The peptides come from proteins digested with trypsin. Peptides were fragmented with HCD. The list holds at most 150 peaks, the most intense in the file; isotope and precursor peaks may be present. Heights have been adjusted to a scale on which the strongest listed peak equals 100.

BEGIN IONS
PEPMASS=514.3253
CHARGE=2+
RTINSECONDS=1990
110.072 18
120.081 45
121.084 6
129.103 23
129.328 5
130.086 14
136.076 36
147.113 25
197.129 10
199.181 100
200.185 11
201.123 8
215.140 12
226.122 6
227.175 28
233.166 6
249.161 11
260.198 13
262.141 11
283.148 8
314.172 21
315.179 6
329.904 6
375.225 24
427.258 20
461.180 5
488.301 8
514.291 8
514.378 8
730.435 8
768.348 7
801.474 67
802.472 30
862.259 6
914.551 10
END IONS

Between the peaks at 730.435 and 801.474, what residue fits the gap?
The gap amounts to 71.039; the matching residue is alanine (A) at residue mass 71.037.

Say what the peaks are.
- y1-H2O, 129.103
- y1-NH3, 130.086
- y1, 147.113
- a2, 199.181
- a2 iso1, 200.185
- b2, 227.175
- y2, 262.141
- internal-IAE, 314.172
- internal-IAE iso1, 315.179
- y3, 375.225
- b4, 427.258
- y4, 488.301
- y6, 730.435
- y7, 801.474
- y7 iso1, 802.472
- y8, 914.551

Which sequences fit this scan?
IIAEIILDK
Confidence: 99%

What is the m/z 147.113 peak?
m/z 147.113 is due to y1, that is, the last residue (K), charge 1+.

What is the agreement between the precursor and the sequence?
Expected m/z 514.3235; deviation +3.5 ppm.